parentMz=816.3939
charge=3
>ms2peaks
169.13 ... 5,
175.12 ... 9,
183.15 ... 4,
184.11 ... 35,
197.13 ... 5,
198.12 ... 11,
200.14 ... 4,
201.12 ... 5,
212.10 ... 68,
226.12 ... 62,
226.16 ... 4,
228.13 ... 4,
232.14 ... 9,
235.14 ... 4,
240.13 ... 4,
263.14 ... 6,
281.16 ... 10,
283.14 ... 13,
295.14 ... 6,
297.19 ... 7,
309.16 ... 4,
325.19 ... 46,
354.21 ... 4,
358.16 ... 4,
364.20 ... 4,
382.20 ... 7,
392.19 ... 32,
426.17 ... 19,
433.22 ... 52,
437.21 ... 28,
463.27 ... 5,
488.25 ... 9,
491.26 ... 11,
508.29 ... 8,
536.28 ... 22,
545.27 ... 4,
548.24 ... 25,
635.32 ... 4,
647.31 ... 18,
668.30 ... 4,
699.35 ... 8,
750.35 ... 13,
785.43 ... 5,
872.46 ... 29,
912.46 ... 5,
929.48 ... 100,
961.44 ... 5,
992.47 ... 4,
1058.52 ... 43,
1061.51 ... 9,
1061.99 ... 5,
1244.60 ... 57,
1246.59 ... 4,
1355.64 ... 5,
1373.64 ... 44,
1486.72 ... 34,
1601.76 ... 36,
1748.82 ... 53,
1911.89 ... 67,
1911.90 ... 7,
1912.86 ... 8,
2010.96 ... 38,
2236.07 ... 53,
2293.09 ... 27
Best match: (cam)-PGPQVYFDIEWEGPKVDSNGR
Match probability: 0.60
Precursor neutral mass: 2446.160 Da
Interpreted peaks:
| m/z | ion |
|---|---|
| 175.12 | y1 |
| 184.11 | a2 |
| 198.12 | int. PQ-CO |
| 200.14 | int. QV-CO |
| 212.10 | b2 |
| 226.12 | int. PQ |
| 226.16 | int. PK |
| 228.13 | int. QV |
| 232.14 | y2 |
| 281.16 | a3 |
| 283.14 | int. GPQ |
| 309.16 | b3 |
| 325.19 | int. PQV |
| 358.16 | int. DIE |
| 426.17 | int. YFD |
| 433.22 | y4 |
| 437.21 | b4 |
| 488.25 | int. PQVY |
| 508.29 | a5 |
| 536.28 | b5 |
| 548.24 | y5 |
| 635.32 | int. PQVYF |
| 647.31 | y6 |
| 699.35 | b6 |
| 750.35 | int. PQVYFD |
| 872.46 | y8 |
| 912.46 | y9-NH3 |
| 929.48 | y9 |
| 961.44 | b8 |
| 1058.52 | y10 |
| 1061.51 | y18-NH3^2+ |
| 1244.60 | y11 |
| 1355.64 | y12-H2O |
| 1373.64 | y12 |
| 1486.72 | y13 |
| 1601.76 | y14 |
| 1748.82 | y15 |
| 1911.89 | y16 |
| 2010.96 | y17 |
| 2236.07 | y19 |
| 2293.09 | y20 |

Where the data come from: The sample was taken from Verticillium dahliae JR2. Experimental condition: strain: JR2; material: mycelium; medium: potato dextrose medium; time: 5 days growth; extract: GFP-Trap pull-down eluate. Cleavage enzyme: trypsin. Instrument | Q Exactive HF. Processing: isotope clusters collapsed and converted to charge 1; other peaks left as measured.